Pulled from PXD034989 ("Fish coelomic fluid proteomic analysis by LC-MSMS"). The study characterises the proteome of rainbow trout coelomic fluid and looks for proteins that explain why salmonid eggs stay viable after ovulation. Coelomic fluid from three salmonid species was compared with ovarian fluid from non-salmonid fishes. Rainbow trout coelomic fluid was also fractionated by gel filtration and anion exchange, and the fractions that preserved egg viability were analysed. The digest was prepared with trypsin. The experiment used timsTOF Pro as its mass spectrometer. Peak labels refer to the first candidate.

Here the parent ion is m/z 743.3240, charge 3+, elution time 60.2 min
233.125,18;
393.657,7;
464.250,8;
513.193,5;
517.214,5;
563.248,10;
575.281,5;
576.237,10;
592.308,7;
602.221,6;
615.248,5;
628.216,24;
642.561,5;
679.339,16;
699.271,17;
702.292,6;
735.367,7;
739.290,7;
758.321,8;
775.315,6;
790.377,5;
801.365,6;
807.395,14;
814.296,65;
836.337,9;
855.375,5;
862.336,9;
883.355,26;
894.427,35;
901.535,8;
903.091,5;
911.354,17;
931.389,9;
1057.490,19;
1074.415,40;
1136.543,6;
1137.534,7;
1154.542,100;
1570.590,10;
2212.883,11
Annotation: 464.250: y4; 592.308: y5; 679.339: y6; 807.395: y7; 894.427: y8; 1057.490: y9; 1154.542: y10; 628.216: b5; 814.296: b6; 911.354: b7; 1074.415: b8; 775.315: b12²⁺; 575.281: y5-NH3; 790.377: y7-NH3; 1136.543: y10-H2O; 931.389: y15-NH3²⁺; 883.355: a7; 513.193: int PHM(ox)M; 563.248: int PYSQS; 602.221: int HM(ox)MW; 699.271: int PHM(ox)MW
Sequence: DPHM(ox)MWPYPYSQSQYPGK
Estimated probability: 50%
Other contenders: DPHMM(ox)WPYPYSQSQYPGK (45%)
These differ only in where the modification sits.
Source protein: Titin-like isoform X1 (LOC113114497, A0A6P6QUP5)